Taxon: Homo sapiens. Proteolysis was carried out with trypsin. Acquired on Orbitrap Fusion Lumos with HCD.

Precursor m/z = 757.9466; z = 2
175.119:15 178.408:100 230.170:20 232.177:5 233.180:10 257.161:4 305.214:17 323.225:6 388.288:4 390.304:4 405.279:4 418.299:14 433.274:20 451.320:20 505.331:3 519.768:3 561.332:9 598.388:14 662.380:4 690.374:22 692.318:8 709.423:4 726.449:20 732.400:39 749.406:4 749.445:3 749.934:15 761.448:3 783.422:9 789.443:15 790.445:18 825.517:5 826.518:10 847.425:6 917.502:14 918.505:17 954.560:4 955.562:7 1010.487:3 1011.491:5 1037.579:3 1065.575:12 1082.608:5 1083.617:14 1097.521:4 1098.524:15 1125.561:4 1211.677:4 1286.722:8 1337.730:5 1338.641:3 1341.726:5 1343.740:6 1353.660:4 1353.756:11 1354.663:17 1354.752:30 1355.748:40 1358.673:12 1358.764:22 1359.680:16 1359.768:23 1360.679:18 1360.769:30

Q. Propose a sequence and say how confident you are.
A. [+304.2071]-QQEVQFK[+304.2071]
Est. probability: 99%

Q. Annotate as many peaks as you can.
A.
- cleaved tag, 305.21
- a1, 405.28
- b1, 433.27
- y1, 451.32
- b2, 561.33
- y2, 598.39
- a3, 662.38
- b3, 690.37
- y3-NH3, 709.42
- y3, 726.45
- a4, 761.45
- b4, 789.44
- y4, 825.52
- b5, 917.50
- y5, 954.56
- y6, 1082.61

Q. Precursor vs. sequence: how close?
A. Theoretical m/z 757.9448; mass error +2.4 ppm.

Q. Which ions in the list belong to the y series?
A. y1, y2, y3, y4, y5 and y6.

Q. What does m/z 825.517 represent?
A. Peak m/z 825.517 -> y4: the last 4 residues (VQFK), charge 1+.